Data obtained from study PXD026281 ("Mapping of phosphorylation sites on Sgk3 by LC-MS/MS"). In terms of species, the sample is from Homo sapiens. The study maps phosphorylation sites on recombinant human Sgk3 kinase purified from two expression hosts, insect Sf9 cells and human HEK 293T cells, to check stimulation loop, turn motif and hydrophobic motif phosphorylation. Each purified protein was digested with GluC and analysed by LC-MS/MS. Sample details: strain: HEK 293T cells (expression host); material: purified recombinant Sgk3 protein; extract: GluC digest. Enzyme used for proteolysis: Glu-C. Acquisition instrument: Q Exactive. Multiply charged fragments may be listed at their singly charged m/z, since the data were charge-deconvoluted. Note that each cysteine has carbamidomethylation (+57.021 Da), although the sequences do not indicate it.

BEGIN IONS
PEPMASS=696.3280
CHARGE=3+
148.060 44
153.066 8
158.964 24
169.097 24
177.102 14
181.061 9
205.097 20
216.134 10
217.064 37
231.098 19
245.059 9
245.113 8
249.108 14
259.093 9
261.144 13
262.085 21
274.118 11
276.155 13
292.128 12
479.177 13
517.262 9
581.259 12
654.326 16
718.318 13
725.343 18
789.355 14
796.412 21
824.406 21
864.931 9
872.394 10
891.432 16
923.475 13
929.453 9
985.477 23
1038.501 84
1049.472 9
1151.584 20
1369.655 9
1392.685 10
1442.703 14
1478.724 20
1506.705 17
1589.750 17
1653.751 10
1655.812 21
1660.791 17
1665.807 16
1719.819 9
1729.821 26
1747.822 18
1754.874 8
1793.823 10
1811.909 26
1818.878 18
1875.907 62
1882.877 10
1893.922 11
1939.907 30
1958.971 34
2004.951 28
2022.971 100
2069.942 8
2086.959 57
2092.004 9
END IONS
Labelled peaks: 148.06 (y1), 276.16 (y2), 581.26 (y5), 718.32 (y6), 789.36 (y7), 1049.47 (y9), 1719.82 (y15), 1882.88 (y16), 205.10 (b2), 725.34 (b6), 824.41 (b7), 923.48 (b8), 1038.50 (b9), 1151.58 (b10), 1369.66 (b12), 1506.71 (b13), 1653.75 (b14), 1939.91 (b17), 517.26 (y5-CH4SO), 872.39 (y8-CH4SO), 985.48 (y9-CH4SO), 1655.81 (y15-CH4SO), 1818.88 (y16-CH4SO), 1875.91 (y17-CH4SO), 1589.75 (b14-CH4SO), 1660.79 (b15-CH4SO), 1747.82 (b16-CH4SO), 1793.82 (b16-H2O), 177.10 (a2), 796.41 (a7), 1478.72 (a13), 2086.96 (parent)
Shortlist:
- FGYSNRVVDLM[Oxidation]AHM[Oxidation]ASKE, 0.99
Modified residues: oxidation on M11 and oxidation on M14; Molecular formula: C89H139N25O29S2; Calculated mass: 2085.9612 Da; Precursor mass error: +0.5 ppm; Backbone bonds with an ion: 13 of 17; Protein: Glyceraldehyde-3-phosphate dehydrogenase (GAPDH, P04406); Taxon: Homo sapiens